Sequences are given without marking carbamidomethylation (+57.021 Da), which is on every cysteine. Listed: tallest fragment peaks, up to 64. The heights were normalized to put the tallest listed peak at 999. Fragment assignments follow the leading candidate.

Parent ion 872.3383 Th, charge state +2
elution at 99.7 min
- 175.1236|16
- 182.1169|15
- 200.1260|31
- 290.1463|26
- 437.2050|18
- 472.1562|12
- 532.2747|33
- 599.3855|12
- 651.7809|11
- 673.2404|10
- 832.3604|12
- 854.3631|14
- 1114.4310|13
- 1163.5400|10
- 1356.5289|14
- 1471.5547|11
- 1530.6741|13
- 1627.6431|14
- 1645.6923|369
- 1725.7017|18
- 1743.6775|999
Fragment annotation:
y2+ 290.1463
y4+ 532.2747
y11-H3PO4++ 651.7809
y13-H3PO4+ 1530.6741
b10-H3PO4+ 1114.4310
b12-H3PO4+ 1356.5289
b13-H3PO4+ 1471.5547
parent+ 1743.6775
Likeliest peptide: DVEGDS[+79.9663]EREDLEDR (probable, 90%)
Modified residues: phosphorylation on S6
Formula: C64H103N20O35P
Mass error: -0.7 ppm
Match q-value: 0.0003
Observed mass: 1742.662 Da
Stretches of unproven order: D1-D10, L11-E12, D13-R14

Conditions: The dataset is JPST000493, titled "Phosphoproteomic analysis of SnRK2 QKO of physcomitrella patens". The sample: organism: Physcomitrella patens. Protein digestion was performed with trypsin. The instrument in this experiment was TripleTOF 5600.